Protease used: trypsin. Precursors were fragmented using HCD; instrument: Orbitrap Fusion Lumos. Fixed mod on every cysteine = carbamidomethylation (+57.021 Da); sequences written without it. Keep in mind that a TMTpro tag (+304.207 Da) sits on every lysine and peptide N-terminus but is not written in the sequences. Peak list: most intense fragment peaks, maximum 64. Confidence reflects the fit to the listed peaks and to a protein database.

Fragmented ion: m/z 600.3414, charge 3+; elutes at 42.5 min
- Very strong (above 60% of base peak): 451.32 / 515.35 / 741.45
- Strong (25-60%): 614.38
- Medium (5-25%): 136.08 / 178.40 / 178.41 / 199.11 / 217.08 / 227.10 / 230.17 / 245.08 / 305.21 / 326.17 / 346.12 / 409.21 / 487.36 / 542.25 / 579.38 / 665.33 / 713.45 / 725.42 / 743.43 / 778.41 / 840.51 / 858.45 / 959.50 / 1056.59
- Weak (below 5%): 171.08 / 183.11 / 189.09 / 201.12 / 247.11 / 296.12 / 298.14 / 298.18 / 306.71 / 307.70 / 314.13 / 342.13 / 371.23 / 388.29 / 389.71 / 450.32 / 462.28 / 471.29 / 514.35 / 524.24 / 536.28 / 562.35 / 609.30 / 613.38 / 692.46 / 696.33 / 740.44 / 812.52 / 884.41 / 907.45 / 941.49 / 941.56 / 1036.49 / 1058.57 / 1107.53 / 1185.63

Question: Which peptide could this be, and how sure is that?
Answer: PLPEVTDEYK
Conf.: confident, 99%
Other contenders: nothing close

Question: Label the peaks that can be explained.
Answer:
451.32: y(1)
614.38: y(2)
307.70: y(2)++
743.43: y(3)
858.45: y(4)
959.50: y(5)
1058.57: y(6)
515.35: b(2)
741.45: b(4)
840.51: b(5)
941.56: b(6)
1056.59: b(7)
1185.63: b(8)
725.42: y(3)-H2O
941.49: y(5)-H2O
487.36: a(2)
713.45: a(4)
812.52: a(5)
183.11: int. VT-H2O
189.09: int. TD-CO
199.11: int. PE-CO
201.12: int. VT
217.08: int. TD
227.10: int. PE
245.08: int. DE
326.17: int. PEV
346.12: int. TDE
542.25: int. PEVTD
136.08: imm Y
305.21: tag ion

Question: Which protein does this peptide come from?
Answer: Lupus La protein (SSB, P05455), residues 96 to 105.

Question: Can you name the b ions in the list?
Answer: b2, b4, b5, b6, b7 and b8.